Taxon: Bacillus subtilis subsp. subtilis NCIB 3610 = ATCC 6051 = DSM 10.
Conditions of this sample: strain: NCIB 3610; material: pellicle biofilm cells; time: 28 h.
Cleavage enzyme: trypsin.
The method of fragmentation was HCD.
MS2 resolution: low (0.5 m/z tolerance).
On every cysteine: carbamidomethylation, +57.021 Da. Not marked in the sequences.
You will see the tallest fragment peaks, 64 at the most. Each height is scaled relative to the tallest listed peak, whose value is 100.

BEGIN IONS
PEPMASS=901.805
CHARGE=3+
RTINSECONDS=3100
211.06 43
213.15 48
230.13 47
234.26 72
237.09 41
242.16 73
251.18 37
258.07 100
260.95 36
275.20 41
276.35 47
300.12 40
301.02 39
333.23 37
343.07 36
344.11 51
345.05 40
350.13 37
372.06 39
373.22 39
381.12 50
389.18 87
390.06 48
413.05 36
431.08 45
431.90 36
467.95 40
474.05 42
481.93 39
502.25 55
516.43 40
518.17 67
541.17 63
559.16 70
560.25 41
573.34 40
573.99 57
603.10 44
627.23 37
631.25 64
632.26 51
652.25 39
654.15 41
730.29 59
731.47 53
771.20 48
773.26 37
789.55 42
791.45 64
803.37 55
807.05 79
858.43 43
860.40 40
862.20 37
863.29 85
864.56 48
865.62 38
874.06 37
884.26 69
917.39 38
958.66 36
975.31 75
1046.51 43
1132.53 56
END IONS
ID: APIVHIVWNDSTYDMVAFQQLKK
Chance of being right: 0.90
PTMs: none; Stretches of unproven order: A1-V4, W8-D10, S11-A17, F18-L21
Interpreted peaks: b5 = 518.17 | b6 = 631.25 | y6 = 791.45 | b7 = 730.29 | b4 = 381.12 | y2 = 275.20 | b10++ = 573.34